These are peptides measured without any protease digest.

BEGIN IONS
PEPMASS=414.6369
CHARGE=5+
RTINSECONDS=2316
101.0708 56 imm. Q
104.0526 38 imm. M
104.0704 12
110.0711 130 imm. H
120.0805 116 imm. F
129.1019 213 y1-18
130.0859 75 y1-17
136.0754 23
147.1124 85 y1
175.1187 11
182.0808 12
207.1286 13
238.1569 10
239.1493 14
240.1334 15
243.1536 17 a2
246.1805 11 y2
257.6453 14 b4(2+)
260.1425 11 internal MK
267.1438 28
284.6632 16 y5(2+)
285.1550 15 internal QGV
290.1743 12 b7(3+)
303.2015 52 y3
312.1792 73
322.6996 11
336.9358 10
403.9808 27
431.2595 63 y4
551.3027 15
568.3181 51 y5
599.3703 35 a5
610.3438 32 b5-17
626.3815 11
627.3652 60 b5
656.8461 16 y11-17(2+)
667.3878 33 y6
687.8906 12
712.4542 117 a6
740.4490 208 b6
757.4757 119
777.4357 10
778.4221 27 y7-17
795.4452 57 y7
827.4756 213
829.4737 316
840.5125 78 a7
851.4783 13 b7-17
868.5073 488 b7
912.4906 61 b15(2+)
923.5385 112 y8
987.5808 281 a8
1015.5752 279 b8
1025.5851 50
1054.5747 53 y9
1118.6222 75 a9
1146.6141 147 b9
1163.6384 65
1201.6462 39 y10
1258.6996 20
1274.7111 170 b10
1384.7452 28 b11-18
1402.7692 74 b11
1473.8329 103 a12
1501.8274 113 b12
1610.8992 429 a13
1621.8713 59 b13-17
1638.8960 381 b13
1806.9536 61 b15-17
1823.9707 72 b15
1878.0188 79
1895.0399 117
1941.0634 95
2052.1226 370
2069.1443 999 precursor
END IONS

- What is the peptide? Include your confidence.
  NRRSLIQFMKQVHQGVK [secure]